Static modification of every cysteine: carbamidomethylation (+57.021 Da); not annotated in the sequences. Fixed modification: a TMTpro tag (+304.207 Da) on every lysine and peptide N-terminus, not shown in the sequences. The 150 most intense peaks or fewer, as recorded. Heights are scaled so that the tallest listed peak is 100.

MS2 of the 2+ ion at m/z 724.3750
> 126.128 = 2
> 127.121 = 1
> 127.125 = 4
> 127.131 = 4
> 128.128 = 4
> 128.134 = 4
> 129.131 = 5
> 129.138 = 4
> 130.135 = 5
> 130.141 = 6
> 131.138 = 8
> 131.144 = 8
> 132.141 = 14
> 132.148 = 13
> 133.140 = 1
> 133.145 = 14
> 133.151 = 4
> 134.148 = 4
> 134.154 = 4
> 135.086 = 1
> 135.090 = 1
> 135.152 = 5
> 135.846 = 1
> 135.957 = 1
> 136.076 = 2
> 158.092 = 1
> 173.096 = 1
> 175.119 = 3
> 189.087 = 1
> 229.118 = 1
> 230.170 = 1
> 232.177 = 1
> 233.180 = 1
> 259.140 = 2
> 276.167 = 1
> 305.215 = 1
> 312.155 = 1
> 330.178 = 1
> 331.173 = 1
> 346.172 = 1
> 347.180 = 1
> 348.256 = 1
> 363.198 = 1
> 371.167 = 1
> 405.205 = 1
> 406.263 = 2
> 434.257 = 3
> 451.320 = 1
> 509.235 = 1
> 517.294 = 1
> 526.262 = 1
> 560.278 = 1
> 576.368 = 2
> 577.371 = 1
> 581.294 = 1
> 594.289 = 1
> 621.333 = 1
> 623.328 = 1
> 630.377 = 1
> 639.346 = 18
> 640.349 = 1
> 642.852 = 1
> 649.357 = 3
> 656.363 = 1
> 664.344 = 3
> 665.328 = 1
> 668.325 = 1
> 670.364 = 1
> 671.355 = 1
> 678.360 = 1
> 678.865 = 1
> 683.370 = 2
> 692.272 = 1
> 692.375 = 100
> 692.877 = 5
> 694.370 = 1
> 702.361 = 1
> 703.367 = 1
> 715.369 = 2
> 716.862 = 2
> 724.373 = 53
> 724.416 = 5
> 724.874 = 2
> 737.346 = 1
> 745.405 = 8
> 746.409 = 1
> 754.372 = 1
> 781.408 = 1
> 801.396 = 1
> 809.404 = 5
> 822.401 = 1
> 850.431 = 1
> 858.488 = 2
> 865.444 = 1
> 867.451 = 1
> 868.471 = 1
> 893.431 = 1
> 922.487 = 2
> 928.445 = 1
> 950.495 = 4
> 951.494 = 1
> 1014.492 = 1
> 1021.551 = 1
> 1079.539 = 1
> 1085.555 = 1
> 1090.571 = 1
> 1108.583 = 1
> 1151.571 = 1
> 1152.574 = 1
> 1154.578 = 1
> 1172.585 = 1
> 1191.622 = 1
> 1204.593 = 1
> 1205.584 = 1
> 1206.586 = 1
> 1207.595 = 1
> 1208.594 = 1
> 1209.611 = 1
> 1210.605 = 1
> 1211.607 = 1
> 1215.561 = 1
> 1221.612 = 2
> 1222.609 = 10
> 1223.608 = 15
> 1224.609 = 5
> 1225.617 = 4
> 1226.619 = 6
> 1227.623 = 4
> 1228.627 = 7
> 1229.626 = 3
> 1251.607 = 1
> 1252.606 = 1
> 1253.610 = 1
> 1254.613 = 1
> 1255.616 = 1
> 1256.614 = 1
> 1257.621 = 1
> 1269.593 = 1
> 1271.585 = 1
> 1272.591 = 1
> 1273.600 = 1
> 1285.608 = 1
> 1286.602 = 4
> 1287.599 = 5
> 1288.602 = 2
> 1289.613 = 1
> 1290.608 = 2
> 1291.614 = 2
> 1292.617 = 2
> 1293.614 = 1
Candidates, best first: {"EM[Oxidation]IDIYSTR": "99%"}
Formula: C56[13C]7H103N13[15N]2O21S; Calculated mass: 1446.7349 Da; Precursor mass error: +0.4 ppm; Cleavages seen: 8 of 8; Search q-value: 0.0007
Assigned peaks:
ion	m/z
tag reporter	126.13
tag reporter	127.12
tag reporter	127.13
tag reporter	127.13
tag reporter	128.13
tag reporter	128.13
tag reporter	129.13
tag reporter	129.14
tag reporter	130.14
tag reporter	130.14
tag reporter	131.14
tag reporter	131.14
tag reporter	132.14
tag reporter	132.15
tag reporter	133.14
tag reporter	133.15
tag reporter	133.15
tag reporter	134.15
tag reporter	134.15
tag reporter	135.15
Y immonium	136.08
y1-NH3	158.09
y1	175.12
y2-NH3	259.14
y2	276.17
cleaved tag	305.22
y3-NH3	346.17
y3	363.20
a1	406.26
b1	434.26
y4-NH3	509.24
b2-CH4SO	517.29
y4	526.26
b2	581.29
y5-H2O	621.33
b3-CH4SO	630.38
y5	639.35
y5 13C	640.35
prec-CH4SO++	692.38
prec-CH4SO++ 13C	692.88
b3	694.37
prec-H2O++	715.37
prec++	724.37
prec++ 13C	724.87
y6-NH3	737.35
b4-CH4SO	745.41
b4-CH4SO 13C	746.41
y6	754.37
a4	781.41
b4	809.40
y7-NH3	850.43
b5-CH4SO	858.49
y7	867.45
b5	922.49
y8-CH4SO	950.50
y8-CH4SO 13C	951.49
y8	1014.49
b6-CH4SO	1021.55
b6	1085.56
b7-CH4SO	1108.58
b7-H2O	1154.58
b7	1172.59
b8-H2O	1255.62
b8-H2O 13C	1256.61
b8-H2O 13C2	1257.62

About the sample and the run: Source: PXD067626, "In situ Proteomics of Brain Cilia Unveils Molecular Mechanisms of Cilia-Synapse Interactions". Biological source: Mus musculus. Recorded for this sample: extract: streptavidin-enriched biotinylated proteins; fraction: fraction 4. Cleavage enzyme: trypsin. Fragmented by HCD.